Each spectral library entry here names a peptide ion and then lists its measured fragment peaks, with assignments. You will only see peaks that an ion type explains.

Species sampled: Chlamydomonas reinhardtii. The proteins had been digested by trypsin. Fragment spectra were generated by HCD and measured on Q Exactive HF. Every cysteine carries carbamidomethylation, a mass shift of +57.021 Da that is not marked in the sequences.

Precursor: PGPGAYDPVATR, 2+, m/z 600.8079
112.088, 61 <R-NH3 immonium>
127.087, 266 <a2>
136.076, 229 <Y immonium>
155.082, 503 <b2>
158.093, 158 <y1-NH3>
169.134, 78 <internal-PV-CO>
171.113, 46 <internal-VA>
175.119, 648 <y1>
197.128, 56 <internal-PV>
212.103, 191 <internal-GPG>
226.119, 244 <internal-PGA>
259.140, 70 <y2-NH3>
268.165, 64 <internal-PVA>
276.165, 45 <y2>
279.099, 49 <internal-YD>
283.141, 66 <internal-GPGA>
309.156, 50 <b4>
330.179, 52 <y3-NH3>
347.203, 44 <y3>
526.296, 55 <y5-NH3>
543.248, 55 <b6>
543.326, 999 <y5>
658.349, 86 <y6>
821.411, 91 <y7>
949.471, 157 <y9>
1046.521, 55 <y10>
How sure: 0.99

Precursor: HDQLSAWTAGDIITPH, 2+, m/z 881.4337
138.065, 82 <y1-H2O>
156.077, 999 <y1>
159.091, 71 <W immonium>
235.083, 72 <b2-H2O>
235.118, 465 <y2-H2O>
244.092, 111 <internal-AGD>
253.093, 363 <b2>
253.130, 513 <y2>
354.176, 68 <y3>
363.138, 194 <b3-H2O>
381.148, 163 <b3>
494.231, 97 <b4>
581.263, 69 <b5>
634.284, 88 <b6-H2O>
652.298, 104 <b6>
838.384, 81 <b7>
1182.503, 117 <b11>
How sure: 0.99

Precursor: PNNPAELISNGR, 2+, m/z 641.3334
112.088, 83 <R-NH3 immonium>
158.092, 137 <y1-NH3>
175.119, 999 <y1>
184.109, 38 <a2>
195.076, 41 <b2-NH3>
212.103, 290 <b2>
232.141, 61 <y2>
298.142, 94 <internal-PAE>
314.172, 38 <internal-AEL>
326.145, 76 <b3>
386.203, 140 <y7-NH3(2+)>
406.176, 36 <b4-NH3>
411.225, 37 <internal-PAEL>
546.296, 51 <y5>
659.385, 66 <y6>
788.427, 90 <y7>
859.464, 63 <y8>
956.510, 169 <y9>
1070.554, 45 <y10>
How sure: 0.99